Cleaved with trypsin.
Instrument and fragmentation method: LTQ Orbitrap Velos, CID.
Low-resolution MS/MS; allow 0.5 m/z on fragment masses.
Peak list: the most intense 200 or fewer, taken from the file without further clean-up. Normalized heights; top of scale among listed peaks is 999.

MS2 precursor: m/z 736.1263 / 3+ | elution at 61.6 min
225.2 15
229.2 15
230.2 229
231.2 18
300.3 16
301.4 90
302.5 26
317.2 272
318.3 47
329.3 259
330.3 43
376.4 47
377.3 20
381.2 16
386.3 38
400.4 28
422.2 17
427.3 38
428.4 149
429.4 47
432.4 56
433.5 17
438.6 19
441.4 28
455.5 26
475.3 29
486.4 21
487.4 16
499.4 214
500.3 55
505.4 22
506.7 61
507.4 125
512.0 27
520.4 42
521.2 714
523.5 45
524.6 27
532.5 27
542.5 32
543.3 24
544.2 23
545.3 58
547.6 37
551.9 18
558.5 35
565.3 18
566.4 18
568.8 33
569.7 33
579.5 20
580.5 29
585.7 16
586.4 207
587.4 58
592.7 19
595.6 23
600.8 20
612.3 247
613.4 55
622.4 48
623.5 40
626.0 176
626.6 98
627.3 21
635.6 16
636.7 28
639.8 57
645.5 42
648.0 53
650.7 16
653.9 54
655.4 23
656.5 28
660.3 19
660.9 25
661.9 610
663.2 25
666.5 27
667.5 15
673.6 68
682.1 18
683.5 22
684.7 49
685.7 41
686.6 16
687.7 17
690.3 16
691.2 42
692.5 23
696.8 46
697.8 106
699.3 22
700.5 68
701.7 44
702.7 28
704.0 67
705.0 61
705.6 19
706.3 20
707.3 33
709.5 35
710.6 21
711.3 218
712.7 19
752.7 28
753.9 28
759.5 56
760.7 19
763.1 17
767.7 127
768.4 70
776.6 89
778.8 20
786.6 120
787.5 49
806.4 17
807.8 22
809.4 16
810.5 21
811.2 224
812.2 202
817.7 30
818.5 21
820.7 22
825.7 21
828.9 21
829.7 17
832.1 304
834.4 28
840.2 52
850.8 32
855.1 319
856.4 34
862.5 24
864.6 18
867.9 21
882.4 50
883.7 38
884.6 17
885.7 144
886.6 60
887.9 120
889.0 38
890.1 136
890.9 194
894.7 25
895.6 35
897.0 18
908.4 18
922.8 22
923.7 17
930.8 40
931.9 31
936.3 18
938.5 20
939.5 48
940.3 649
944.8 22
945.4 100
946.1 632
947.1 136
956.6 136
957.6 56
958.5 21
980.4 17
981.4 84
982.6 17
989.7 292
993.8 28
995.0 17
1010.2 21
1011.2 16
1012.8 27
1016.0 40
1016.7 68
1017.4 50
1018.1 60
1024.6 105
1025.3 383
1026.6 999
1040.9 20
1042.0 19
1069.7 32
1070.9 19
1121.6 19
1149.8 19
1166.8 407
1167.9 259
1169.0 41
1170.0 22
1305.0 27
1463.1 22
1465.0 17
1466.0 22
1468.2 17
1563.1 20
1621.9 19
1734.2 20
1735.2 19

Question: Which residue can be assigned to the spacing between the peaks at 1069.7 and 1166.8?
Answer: The observed gap, 97.1, agrees with the residue mass of proline (P), 97.1.

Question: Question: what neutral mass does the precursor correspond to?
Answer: 2205.357 Da, found by subtracting 1.00728 from the m/z and multiplying the difference by 3.

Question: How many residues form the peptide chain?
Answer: Length: 17 residues.

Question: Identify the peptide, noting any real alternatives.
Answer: (+229.16)-VVASPK(+229.16)PIAVLQLDAAR
Confidence in the match: 0.99

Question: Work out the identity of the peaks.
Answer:
301.4,a1
317.2,y3
329.3,b1
428.4,b2
429.4,b2 isotope
499.4,b3
500.3,b3 isotope
521.2,b6^2
545.3,y5
586.4,b4
587.4,b4 isotope
626.0,b8^2
661.9,b9^2
683.5,b5
711.3,b10^2
767.7,b11^2
786.6,y7
787.5,y7 isotope
811.2,y13^2
885.7,y8
886.6,y8 isotope
887.9,b13^2
890.1,y15^2
946.1,b14^2
956.6,y9
957.6,y9 isotope
981.4,b15^2
1016.7,b16^2
1069.7,y10
1070.9,y10 isotope
1166.8,y11
1167.9,y11 isotope

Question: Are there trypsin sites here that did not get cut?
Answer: No.

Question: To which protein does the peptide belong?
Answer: Carbamate kinase (PCAL00307_LOCUS3613, A0A7S4E3Q1), residues 172 to 188.

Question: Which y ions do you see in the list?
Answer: y3, y5, y7, y8, y9, y10, y11, y13 and y15.

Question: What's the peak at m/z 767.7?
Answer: That's b11^2 at m/z 767.7, in other words the first 11 residues (VVASPKPIAVL), charge 2+.